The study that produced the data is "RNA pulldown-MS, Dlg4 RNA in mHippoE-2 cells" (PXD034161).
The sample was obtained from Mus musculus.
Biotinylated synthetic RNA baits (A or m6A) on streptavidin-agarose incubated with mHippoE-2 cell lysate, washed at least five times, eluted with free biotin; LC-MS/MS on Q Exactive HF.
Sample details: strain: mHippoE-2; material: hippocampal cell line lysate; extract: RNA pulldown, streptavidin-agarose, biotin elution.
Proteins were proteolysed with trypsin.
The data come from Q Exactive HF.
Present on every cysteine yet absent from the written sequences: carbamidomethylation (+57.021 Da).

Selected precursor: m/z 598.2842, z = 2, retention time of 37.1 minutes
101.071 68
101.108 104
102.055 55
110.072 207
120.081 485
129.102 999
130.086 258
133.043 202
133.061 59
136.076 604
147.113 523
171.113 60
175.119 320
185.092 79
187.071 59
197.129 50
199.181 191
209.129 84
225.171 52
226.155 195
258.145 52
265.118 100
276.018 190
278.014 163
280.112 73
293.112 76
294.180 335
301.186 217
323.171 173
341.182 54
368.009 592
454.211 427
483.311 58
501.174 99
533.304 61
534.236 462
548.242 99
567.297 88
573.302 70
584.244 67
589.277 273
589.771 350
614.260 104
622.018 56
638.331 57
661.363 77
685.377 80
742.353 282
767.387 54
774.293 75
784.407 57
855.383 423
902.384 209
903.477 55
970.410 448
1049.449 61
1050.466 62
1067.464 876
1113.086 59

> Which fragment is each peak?
101.108: a1, 120.081: imm F, 129.102: y1-18, 130.086: y1-17, 133.043: imm C(cam), 147.113: y1, 209.129: b2-17, 226.155: b2, 294.180: y2, 323.171: b3-18, 341.182: b3, 454.211: y3, 501.174: int PDGCA, 534.236: y9^2, 567.297: y4, 589.277: precursor-18^2, 589.771: precursor-17^2, 614.260: int PDGCAI, 638.331: y5, 742.353: b7, 855.383: y7, 902.384: b8, 970.410: y8, 1049.449: b9, 1067.464: y9

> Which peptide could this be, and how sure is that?
1. KPDGCAICFK: 99%

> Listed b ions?
b2, b3, b7, b8 and b9.

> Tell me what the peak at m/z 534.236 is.
You are looking at y9^2 at m/z 534.236, which corresponds to the last 9 residues (PDGCAICFK), charge 2+.